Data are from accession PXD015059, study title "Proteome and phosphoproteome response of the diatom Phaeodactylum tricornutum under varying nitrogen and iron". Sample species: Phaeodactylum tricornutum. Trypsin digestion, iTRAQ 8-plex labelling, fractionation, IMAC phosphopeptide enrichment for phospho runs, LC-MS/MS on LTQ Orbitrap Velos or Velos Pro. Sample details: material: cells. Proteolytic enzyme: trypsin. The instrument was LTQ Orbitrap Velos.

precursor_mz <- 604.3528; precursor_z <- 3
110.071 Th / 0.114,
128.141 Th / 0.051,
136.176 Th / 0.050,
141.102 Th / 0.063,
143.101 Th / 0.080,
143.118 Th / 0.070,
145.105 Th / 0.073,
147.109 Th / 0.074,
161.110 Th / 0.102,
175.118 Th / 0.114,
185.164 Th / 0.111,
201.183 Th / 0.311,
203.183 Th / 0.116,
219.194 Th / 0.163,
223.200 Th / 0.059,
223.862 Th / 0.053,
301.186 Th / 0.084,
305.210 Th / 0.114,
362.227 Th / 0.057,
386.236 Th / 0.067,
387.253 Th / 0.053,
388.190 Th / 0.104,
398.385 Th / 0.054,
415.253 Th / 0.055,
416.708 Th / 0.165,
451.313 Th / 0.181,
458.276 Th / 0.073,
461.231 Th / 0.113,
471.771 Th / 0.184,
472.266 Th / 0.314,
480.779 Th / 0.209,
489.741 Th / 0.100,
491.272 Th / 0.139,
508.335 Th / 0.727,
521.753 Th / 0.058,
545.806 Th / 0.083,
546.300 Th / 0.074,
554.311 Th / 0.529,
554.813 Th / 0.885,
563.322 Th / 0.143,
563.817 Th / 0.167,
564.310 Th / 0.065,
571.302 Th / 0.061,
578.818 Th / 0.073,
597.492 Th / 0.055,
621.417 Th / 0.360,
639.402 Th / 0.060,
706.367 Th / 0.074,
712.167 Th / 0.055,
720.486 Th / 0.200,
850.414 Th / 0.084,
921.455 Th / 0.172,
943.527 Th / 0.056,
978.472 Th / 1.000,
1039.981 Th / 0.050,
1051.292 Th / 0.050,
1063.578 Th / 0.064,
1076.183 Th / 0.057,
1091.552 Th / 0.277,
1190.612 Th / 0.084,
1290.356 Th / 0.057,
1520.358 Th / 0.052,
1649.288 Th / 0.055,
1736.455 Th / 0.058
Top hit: (+304.21)-GESQSGAGIVLGK(+304.21)
Estimated confidence: very strong, 99%
Modifications: an iTRAQ 8-plex tag on the N-terminus and an iTRAQ 8-plex tag on K13; Chemical formula: C64[13C]14H135N21[15N]2O25; Precursor mass error: -2.4 ppm; Intensity explained: 37%; Backbone bonds with an ion: 10 of 12; Protein match: 2-isopropylmalate synthase (PTTT1_LOCUS46617, A0A8J9SG73); Location: 426-438; Species: Phaeodactylum tricornutum; Neutral mass: 1810.037 Da; Stretches of unproven order: S3-Q4, S5-G6
Fragment ions:
whole tag: 305.210
b1+: 362.227
y1+: 451.313
b2+: 491.272
y2+: 508.335
y3+: 621.417
b4+: 706.367
y4+: 720.486
b6+: 850.414
b7+: 921.455
b8+: 978.472
b9+: 1091.552
b10+: 1190.612